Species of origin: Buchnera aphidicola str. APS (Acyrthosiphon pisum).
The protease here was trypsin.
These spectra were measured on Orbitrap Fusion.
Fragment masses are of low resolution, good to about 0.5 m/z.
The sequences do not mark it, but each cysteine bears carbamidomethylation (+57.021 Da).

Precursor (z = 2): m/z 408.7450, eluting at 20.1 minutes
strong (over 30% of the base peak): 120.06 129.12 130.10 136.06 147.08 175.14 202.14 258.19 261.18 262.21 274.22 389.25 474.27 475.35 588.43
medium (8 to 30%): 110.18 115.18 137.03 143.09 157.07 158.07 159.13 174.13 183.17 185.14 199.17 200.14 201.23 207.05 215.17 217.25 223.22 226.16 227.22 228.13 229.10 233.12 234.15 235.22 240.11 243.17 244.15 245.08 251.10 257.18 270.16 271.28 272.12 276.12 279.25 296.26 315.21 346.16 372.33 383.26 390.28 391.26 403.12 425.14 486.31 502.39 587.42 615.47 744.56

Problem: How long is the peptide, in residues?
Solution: 7 residues long.

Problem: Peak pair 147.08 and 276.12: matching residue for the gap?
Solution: A residue mass of 129.04, that of glutamate (E), matches the observed gap of 129.04.

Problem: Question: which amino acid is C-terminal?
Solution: It is lysine (K).

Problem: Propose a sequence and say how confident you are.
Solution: {"SNLILEK": 0.98}

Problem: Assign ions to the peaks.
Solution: 147.08 [y1 +K] | 276.12 [y2 +E] | 389.25 [y3 +L] | 502.39 [y4 +I] | 615.47 [y5 +L] | 202.14 [b2 +SN] | 315.21 [b3 +L] | 129.12 [y1-H2O] | 185.14 [b2-NH3] | 174.13 [a2]